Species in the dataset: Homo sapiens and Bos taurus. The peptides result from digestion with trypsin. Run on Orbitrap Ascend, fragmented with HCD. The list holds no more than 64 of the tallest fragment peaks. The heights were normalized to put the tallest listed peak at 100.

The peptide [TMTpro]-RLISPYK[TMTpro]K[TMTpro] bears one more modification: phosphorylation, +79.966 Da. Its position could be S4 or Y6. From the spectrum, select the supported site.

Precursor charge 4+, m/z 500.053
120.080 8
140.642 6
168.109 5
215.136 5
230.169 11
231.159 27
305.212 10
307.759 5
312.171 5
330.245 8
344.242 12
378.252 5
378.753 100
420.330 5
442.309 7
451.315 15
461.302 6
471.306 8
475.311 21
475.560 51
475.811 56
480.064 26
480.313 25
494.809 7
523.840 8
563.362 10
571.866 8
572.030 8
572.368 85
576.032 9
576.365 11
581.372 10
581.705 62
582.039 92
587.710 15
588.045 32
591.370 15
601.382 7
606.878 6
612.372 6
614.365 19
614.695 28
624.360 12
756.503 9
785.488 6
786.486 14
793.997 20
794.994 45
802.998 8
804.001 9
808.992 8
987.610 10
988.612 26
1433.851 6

So it is S4: [TMTpro]-RLIS[Phospho]PYK[TMTpro]K[TMTpro]. The fragment evidence, y3(2+) at 523.840 and y4(2+) at 572.368, agrees with S4 but not with Y6.

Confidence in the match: very strong
Fragment matches:
b1(2+)	231.159
cleaved tag	305.212
b3(2+)	344.242
b4-H3PO4(2+)	378.753
y2(2+)	442.309
y1	451.315
parent-H3PO4(4+)	475.560
parent-H3PO4(4+) isotope	475.811
y3(2+)	523.840
y4(2+)	572.368
y5-H3PO4(2+)	606.878
b4-H3PO4	756.503